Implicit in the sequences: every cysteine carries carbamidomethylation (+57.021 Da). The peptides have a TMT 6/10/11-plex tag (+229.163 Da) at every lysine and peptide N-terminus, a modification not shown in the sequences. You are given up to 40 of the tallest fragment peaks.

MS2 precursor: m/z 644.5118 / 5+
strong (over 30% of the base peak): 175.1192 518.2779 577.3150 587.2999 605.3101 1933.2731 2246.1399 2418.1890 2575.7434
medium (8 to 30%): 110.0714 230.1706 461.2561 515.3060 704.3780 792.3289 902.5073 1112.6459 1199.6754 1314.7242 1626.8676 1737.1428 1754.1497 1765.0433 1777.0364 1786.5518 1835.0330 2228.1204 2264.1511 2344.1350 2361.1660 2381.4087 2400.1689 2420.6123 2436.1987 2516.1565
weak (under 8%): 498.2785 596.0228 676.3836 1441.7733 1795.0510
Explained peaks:
b5: 605.3101
b5-H2O: 587.2999
a5: 577.3150
y1: 175.1192
b4: 518.2779
intact tag: 230.1706
imm(H): 110.0714
y9: 1112.6459
y4: 515.3060
y7: 902.5073
b3: 461.2561
b6: 704.3780
y10: 1199.6754
y4-NH3: 498.2785
y12: 1441.7733
a6: 676.3836
Proposed sequence: SGSGSVGN[+0.9840]GS[+79.9663]SRYSPSQNSPIHHIPSRR [toss-up, 50%] / SGSGSVGNGS[+79.9663]SRYSPSQN[+0.9840]SPIHHIPSRR [long shot, 35%] / none of these [long shot, 15%]
Protein match: Bcl-2-associated transcription factor 1 (BCLAF1, Q9NYF8)
Protein's organism: Homo sapiens

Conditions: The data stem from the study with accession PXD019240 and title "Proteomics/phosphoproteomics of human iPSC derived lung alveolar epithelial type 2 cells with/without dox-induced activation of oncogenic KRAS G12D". The sample derives from Homo sapiens. Sample conditions: strain: iPSC line with NKX2-1 GFP and SFTPC tdTomato reporters; material: iPSC-derived alveolar epithelial type 2 cells; genotype: doxycycline-inducible KRAS G12D in AAVS1; extract: phosphopeptide enrichment; tmt mix: doxycycline vs vehicle. The digesting enzyme was trypsin. Acquisition instrument: Q Exactive HF-X. Fragment m/z values are singly charged equivalents where a charge could be assigned, and as recorded otherwise.